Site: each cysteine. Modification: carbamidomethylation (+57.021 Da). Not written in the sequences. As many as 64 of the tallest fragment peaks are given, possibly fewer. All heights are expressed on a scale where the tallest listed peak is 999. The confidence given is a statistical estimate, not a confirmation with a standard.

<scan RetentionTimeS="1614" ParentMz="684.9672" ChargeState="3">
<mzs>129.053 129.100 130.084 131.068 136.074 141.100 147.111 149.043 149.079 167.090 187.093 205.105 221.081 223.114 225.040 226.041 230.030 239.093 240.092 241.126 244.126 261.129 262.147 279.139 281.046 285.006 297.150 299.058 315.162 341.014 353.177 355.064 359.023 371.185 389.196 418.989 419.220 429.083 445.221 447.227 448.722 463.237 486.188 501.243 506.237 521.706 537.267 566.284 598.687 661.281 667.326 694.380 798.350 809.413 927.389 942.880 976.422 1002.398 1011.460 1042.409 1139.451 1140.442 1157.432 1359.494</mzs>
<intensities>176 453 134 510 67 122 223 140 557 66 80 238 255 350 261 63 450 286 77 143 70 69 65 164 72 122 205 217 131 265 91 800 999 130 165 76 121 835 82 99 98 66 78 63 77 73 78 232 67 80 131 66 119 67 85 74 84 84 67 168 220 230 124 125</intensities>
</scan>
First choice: APWRGDDEDDSDKFSNAK
Match confidence: firm, 99%
Mods: none
Elemental formula: C86H125N25O34
Bonds covered: 11 of 17
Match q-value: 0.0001
Neutral mass: 2051.880 Da
Order not shown by the fragments: W3-D7, S15-A17
Peak identities: 129.100 -> y1-18 | 130.084 -> y1-17 | 141.100 -> a2 | 147.111 -> y1 | 315.162 -> y3-17 | 419.220 -> y4 | 448.722 -> y8^2+ | 506.237 -> y9^2+ | 521.706 -> b9^2+ | 566.284 -> y5 | 661.281 -> y17^3+ | 694.380 -> y6 | 798.350 -> b7 | 809.413 -> y7 | 927.389 -> b8 | 942.880 -> y16^2+ | 1011.460 -> y9 | 1042.409 -> b9 | 1157.432 -> b10 | 1359.494 -> b12

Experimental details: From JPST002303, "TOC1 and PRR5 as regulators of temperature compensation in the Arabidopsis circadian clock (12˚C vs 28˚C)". The sample derives from Arabidopsis thaliana. Proteins were subjected to digestion with trypsin. For these measurements the instrument was Orbitrap Exploris 480 and fragmentation was done by HCD.